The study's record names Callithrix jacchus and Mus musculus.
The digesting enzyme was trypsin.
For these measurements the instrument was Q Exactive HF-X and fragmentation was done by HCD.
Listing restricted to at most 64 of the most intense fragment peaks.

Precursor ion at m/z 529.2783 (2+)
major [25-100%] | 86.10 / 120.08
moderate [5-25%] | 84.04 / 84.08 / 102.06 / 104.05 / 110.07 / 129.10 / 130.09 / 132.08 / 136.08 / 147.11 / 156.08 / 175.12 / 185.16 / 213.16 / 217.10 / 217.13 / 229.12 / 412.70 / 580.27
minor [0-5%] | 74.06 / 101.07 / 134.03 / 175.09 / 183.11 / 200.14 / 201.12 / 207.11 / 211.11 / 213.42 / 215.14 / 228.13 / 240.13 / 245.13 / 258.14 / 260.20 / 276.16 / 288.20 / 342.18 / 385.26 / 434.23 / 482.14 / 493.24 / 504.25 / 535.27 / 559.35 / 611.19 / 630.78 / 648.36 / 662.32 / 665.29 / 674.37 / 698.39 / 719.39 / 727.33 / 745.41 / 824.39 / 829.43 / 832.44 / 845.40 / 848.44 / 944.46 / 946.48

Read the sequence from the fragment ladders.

The precursor's neutral mass is 1056.542 Da, given m/z 529.2783 and charge 2+.

Series: y; read from: C-terminus; start: water plus a proton (19.018):
y1 175.12: +156.10 = R
y2 288.20: +113.08 = L/I
y3 385.26: +97.06 = P
y? 698.39: +313.13 = a gap (residues unknown)
y? 829.43: +131.04 = M
y? 944.46: +115.03 = D
Difference between MH+ and the last y ion: 113.09 = L/I

Together the steps give LDM[313.13]PLR, with each open stretch written as its mass. Any L could be I.

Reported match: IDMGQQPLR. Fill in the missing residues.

313.13: GQQ, 313.139 by calculation
Its calculated mass is 1056.539 Da, and the precursor gives 1056.542.

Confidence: very high
Fragment matches:
mz,ion
175.12,y1+
288.20,y2+
385.26,y3+
698.39,y6+
829.43,y7+
944.46,y8+
229.12,b2+
211.11,b2-H2O+
201.12,a2+
84.04,imm(Q-NH3)
86.10,imm(L/I)
101.07,imm(Q)
104.05,imm(M)